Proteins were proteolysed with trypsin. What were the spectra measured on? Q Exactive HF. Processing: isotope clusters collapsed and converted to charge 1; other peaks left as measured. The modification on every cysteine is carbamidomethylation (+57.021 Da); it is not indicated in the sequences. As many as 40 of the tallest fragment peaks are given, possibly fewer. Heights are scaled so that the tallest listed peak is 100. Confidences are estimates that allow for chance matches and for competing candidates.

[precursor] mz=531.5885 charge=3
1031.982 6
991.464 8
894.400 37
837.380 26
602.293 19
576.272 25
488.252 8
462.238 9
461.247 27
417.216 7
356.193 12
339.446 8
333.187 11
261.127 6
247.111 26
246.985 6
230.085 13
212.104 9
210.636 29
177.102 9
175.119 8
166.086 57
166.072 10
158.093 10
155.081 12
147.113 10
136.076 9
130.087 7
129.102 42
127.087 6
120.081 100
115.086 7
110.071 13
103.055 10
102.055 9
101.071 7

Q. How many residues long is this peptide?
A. 16 residues.

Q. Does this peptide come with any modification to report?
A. Yes. Modification entry: oxidation on M2.

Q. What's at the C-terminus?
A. That is arginine (R).

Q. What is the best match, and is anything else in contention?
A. VM(ox)IGANPGGGFDQTGR
Confidence in the match: 99%

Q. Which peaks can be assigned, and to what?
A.
101.071 Q immonium
120.081 F immonium
127.087 int PG-CO
155.081 int PG
158.093 y1-NH3
175.119 y1
212.104 int NP
247.111 b2
261.127 int M(ox)I
333.187 y3
356.193 int IGAN
417.216 b4
461.247 y4
488.252 b5
576.272 y5
602.293 b6
837.380 y8
894.400 y9
991.464 y10

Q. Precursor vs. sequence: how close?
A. m/z calculated: 531.5877. Resulting error: +1.5 ppm.